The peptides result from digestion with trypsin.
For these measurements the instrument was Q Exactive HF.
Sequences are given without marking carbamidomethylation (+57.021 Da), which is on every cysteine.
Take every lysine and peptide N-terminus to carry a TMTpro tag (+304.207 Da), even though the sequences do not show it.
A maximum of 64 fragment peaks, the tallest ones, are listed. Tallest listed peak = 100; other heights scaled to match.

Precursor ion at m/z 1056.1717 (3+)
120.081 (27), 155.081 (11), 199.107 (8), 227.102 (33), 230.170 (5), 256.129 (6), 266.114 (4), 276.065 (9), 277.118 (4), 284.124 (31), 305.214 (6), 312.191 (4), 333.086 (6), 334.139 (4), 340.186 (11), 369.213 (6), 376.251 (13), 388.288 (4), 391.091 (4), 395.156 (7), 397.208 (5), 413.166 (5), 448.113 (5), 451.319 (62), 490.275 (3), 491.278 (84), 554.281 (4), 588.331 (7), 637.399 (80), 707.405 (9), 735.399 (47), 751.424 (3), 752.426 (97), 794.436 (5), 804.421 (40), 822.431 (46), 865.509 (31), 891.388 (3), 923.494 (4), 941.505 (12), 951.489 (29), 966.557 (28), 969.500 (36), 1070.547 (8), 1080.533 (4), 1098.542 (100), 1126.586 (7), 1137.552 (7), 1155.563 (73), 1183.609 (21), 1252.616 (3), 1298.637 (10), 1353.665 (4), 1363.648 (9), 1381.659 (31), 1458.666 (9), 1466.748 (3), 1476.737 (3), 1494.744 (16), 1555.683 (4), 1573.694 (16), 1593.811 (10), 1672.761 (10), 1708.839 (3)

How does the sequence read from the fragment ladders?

Precursor record: m/z 1056.1717 | charge 3+ | neutral mass 3165.493 Da.

y series read C-terminus first; origin at water plus a proton (19.018):
y1 451.319: +432.301 = K(+304.21)
y2 637.399: +186.080 = W
y3 752.426: +115.027 = D
y4 865.509: +113.083 = L/I
y5 966.557: +101.048 = T
y6 1126.586: +160.029 = C(+57.02)
y7 1183.609: +57.023 = G
y8 1298.637: +115.028 = D
y9 1458.666: +160.029 = C(+57.02)
y10 1573.694: +115.028 = D
y11 1672.761: +99.067 = V
MH+ - last y ion: 1493.74 = a gap (residues unknown)

b ions, from the N-terminus, starting at a proton (1.007):
b1 376.251: +375.244 = A with the terminal +304.21
b2 491.278: +115.027 = D
b3 588.331: +97.053 = P
b4 735.399: +147.068 = F
b5 822.431: +87.032 = S
b6 969.500: +147.069 = F
b7 1098.542: +129.042 = E
b8 1155.563: +57.021 = G
b9 1252.616: +97.053 = P
b10 1381.659: +129.043 = E
b11 1494.744: +113.085 = L/I
b12 1593.811: +99.067 = V
b13 1708.839: +115.028 = D

Answer: the peptide is ADPFSFEGPEIVDCDGCTIDWK, with calculated mass 3165.492 Da. Telling L from I takes more than these masses.

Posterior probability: 99%
Peak assignments:
120.081,imm. F
155.081,internal-GP
199.107,internal-PE-CO
227.102,internal-PE
266.114,internal-EGP-H2O
276.065,internal-DC
277.118,internal-FE
284.124,internal-EGP
305.214,whole tag
333.086,internal-CDG
334.139,internal-FEG
340.186,internal-PEI
376.251,b1
391.091,internal-DCD
397.208,internal-GPEI
413.166,internal-EGPE
448.113,internal-DCDG
451.319,y1
491.278,b2
554.281,internal-PEIVD
588.331,b3
637.399,y2
707.405,a4
735.399,b4
752.426,y3
794.436,a5
804.421,b5-H2O
822.431,b5
865.509,y4
941.505,a6
951.489,b6-H2O
966.557,y5
969.500,b6
1070.547,a7
1080.533,b7-H2O
1098.542,b7
1126.586,y6
1137.552,b8-H2O
1155.563,b8
1183.609,y7
1252.616,b9
1298.637,y8
1353.665,a10
1363.648,b10-H2O
1381.659,b10
1458.666,y9
1466.748,a11
1476.737,b11-H2O
1494.744,b11
1555.683,y10-H2O
1573.694,y10
1593.811,b12
1672.761,y11
1708.839,b13